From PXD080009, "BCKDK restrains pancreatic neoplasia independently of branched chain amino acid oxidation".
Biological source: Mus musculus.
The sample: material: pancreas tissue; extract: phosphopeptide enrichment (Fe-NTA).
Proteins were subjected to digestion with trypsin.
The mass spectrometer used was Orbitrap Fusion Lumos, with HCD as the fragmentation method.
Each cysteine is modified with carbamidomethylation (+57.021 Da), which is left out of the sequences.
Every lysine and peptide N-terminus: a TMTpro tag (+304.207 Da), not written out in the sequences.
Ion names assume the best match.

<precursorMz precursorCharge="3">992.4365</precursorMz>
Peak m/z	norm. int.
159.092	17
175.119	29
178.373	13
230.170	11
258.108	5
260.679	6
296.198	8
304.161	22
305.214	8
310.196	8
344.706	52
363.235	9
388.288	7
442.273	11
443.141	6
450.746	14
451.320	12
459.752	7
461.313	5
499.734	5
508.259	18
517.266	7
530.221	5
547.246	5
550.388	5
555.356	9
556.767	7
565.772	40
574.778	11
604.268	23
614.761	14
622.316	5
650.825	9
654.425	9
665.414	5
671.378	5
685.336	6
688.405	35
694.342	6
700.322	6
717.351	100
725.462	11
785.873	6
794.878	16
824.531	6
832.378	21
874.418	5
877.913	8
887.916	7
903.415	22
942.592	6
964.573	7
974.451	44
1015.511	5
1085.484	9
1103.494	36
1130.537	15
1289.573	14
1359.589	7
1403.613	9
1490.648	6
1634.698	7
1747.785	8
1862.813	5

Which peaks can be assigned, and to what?
175.119: y(1)
304.161: y(2)
547.246: y(4)
604.268: y(5)
717.351: y(6)
832.378: y(7)
903.415: y(8)
974.451: y(9)
1103.494: y(10)
1289.573: y(11)
1403.613: y(12)
1490.648: y(13)
1634.698: y(15)
1747.785: y(16)
1862.813: y(17)
461.313: b(1)
310.196: b(3)(2+)
499.734: b(6)(2+)
614.761: b(8)(2+)
530.221: y(4)-NH3
700.322: y(6)-NH3
1085.484: y(10)-H2O
688.405: b(4)-H3PO4
344.706: b(4)-H3PO4(2+)
450.746: b(6)-H3PO4(2+)
1015.511: b(7)-H3PO4
508.259: b(7)-H3PO4(2+)
1130.537: b(8)-H3PO4
565.772: b(8)-H3PO4(2+)
622.316: b(9)-H3PO4(2+)
650.825: b(10)-H3PO4(2+)
694.342: b(11)-H3PO4(2+)
794.878: b(13)-H3PO4(2+)
887.916: b(14)-H3PO4(2+)
258.108: int(AAD)
443.141: int(PDDD)
159.092: imm(W)
305.214: whole tag

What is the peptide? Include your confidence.
RSAS[Phospho]PDDDLGSSNWEAADLGNEER
Estimated probability: 0.98

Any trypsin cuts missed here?
The peptide has 1, after R1.

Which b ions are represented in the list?
b1, b3, b6 and b8.

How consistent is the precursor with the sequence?
By calculation the m/z is 992.4374, which means an error of -0.9 ppm.

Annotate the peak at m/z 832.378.
m/z 832.378 represents y(7), namely the last 7 residues (DLGNEER), charge 1+.